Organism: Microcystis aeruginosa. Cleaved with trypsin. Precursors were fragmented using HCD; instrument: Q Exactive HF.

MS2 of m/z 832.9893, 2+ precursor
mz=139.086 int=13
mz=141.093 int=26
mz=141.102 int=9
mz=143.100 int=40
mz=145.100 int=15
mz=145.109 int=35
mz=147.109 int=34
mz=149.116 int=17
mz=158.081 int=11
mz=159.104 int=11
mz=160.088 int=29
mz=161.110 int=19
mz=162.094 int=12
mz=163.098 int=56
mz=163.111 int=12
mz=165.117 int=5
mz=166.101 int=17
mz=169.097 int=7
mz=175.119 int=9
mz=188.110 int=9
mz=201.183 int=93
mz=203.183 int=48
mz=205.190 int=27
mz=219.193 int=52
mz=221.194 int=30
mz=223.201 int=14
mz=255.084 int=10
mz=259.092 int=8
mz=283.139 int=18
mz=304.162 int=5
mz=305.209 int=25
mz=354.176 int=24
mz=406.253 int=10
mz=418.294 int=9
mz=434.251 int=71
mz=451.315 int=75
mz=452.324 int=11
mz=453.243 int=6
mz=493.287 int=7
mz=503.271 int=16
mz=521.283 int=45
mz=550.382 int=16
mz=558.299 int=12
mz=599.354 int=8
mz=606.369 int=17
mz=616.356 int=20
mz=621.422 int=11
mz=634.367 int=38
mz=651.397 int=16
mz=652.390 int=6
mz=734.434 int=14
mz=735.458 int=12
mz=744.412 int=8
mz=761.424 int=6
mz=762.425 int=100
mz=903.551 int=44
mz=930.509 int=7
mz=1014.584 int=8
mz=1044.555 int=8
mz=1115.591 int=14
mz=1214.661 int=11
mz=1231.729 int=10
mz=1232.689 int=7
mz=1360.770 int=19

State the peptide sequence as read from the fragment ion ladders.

The precursor has m/z 832.9893 and charge 2+, which gives a neutral mass of 1663.964 Da.

y ions: C-terminus first, starting mass water plus a proton (19.018):
y1 451.315: +432.297 = K(+304.21)
y2 550.382: +99.067 = V
y3 621.422: +71.040 = A
y4 735.458: +114.036 = N
y6 903.551: +168.093 = a mass that would fit A + P
y? 1231.729: +328.178 = a gap that this step does not resolve
MH+ - last y ion: 433.24 = E with the terminal +304.21

b ladder, read from the N-terminal end, beginning with a proton (1.007):
b1 434.251: +433.244 = E with the terminal +304.21
b2 521.283: +87.032 = S
b3 634.367: +113.084 = L/I
b4 762.425: +128.058 = Q
b6 930.509: +168.084 = a mass that would fit A + P
b7 1044.555: +114.046 = N
b8 1115.591: +71.036 = A
b9 1214.661: +99.070 = V
Step from the final b ion to the whole peptide (MH+ - H2O): 432.30 = K(+304.21)

These singly charged ions give only part of the sequence: [iTRAQ8plex]-ESLQ[168.084 Da]NAVK[iTRAQ8plex]. L = Leu or Ile.

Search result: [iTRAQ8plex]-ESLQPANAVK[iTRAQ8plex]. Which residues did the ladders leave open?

PA accounts for the 168.084 gap (calc. 168.090).
Total: 1663.972 Da calculated, 1663.964 Da from the precursor.

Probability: 0.99
Assigned peaks: 762.425 b4 | 451.315 y1 | 434.251 b1 | 521.283 b2 | 903.551 y6 | 634.367 b3 | 305.209 cleaved tag | 354.176 internal PANA | 616.356 b3-H2O | 283.139 internal PAN | 606.369 a3 | 503.271 b2-H2O | 550.382 y2 | 1115.591 b8 | 734.434 a4 | 735.458 y4 | 1214.661 b9 | 621.422 y3 | 406.253 a1 | 1231.729 y9 | 1044.555 b7 | 744.412 b4-H2O | 1014.584 y7-NH3 | 493.287 a2 | 930.509 b6 | 453.243 internal PANAV